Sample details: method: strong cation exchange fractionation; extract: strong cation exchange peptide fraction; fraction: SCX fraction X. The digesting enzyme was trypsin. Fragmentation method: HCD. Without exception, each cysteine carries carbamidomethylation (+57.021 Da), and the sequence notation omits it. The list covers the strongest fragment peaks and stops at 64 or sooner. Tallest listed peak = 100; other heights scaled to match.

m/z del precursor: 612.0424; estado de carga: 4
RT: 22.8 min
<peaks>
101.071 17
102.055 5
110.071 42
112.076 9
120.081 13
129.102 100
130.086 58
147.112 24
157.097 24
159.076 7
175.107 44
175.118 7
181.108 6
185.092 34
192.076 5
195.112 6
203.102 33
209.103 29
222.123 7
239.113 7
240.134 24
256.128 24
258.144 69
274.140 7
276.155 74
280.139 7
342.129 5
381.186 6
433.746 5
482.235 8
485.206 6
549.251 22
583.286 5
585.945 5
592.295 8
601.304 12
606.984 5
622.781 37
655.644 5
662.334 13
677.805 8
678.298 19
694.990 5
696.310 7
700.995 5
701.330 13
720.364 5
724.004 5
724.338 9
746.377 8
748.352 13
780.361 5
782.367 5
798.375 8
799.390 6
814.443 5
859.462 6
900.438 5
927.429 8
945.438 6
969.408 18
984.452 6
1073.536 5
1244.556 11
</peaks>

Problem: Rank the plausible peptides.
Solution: TTAAHTQSFKQPSCTHISADEK (confidence 99%)

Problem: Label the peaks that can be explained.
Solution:
- y1, 147.112
- y2, 276.155
- y5, 549.251
- y6, 662.334
- y7, 799.390
- y8, 900.438
- y11, 1244.556
- y11++, 622.781
- y18+++, 700.995
- y20+++, 748.352
- b2, 203.102
- b3, 274.140
- b5, 482.235
- b6, 583.286
- b8, 798.375
- b9, 945.438
- b10, 1073.536
- b11++, 601.304
- b20+++, 724.004
- y1-H2O, 129.102
- y1-NH3, 130.086
- y2-H2O, 258.144
- y7-NH3, 782.367
- y12-H2O++, 677.805
- y12-NH3++, 678.298
- b2-H2O, 185.092
- b3-H2O, 256.128
- b8-H2O, 780.361
- b9-H2O, 927.429
- b11-H2O++, 592.295
- a2, 175.107
- int SA, 159.076
- int AH-CO, 181.108
- int AH, 209.103
- int HT, 239.113
- int AAH, 280.139
- int TAAH, 381.186
- int PSCTHI, 696.310
- imm(Q), 101.071
- imm(E), 102.055
- imm(H), 110.071
- imm(F), 120.081
- b20+++ iso1, 724.338

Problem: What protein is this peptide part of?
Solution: MAX gene-associated protein (MGA, Q8IWI9), residues 2369 to 2390.